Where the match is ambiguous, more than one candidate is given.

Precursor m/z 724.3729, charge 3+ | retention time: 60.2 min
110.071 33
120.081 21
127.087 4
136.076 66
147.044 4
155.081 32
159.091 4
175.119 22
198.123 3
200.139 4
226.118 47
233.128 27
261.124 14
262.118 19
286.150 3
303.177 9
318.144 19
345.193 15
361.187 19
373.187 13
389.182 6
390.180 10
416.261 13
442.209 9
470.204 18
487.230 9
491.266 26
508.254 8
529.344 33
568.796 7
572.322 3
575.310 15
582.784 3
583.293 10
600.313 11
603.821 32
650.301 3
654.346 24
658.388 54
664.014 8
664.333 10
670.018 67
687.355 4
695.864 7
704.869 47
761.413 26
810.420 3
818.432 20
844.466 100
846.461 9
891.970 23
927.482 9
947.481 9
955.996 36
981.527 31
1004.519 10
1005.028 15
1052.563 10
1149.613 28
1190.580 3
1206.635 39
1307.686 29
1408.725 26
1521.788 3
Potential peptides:
#1 YPGAFNLTTGPAHWELLQR: 99%
Intensity explained: 90%
Bonds covered: 18 of 18
Protein: Omega-amidase NIT2 (NIT2, Q9NQR4)
Organism: Homo sapiens
Order not shown by the fragments: none
Interpreted peaks:
175.119: y1
303.177: y2
416.261: y3
529.344: y4
658.388: y5
844.466: y6
981.527: y7
491.266: y7^2
1052.563: y8
1149.613: y9
575.310: y9^2
1206.635: y10
603.821: y10^2
1307.686: y11
654.346: y11^2
1408.725: y12
704.869: y12^2
761.413: y13^2
818.432: y14^2
891.970: y15^2
927.482: y16^2
955.996: y17^2
1004.519: y18^2
670.018: y18^3
261.124: b2
318.144: b3
389.182: b4
1190.580: b12
286.150: y2-NH3
695.864: y12-H2O^2
947.481: y17-NH3^2
233.128: a2
361.187: a4
127.087: int(PG-CO)
155.081: int(PG)
226.118: int(PGA)
262.118: int(FN)
373.187: int(PGAF)
390.180: int(GAFN)
487.230: int(PGAFN)
600.313: int(PGAFNL)
110.071: immonium H
120.081: immonium F
136.076: immonium Y
159.091: immonium W
1005.028: y18^2 iso1

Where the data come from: The sample comes from Homo sapiens. Tandem mass spectra were obtained by HCD.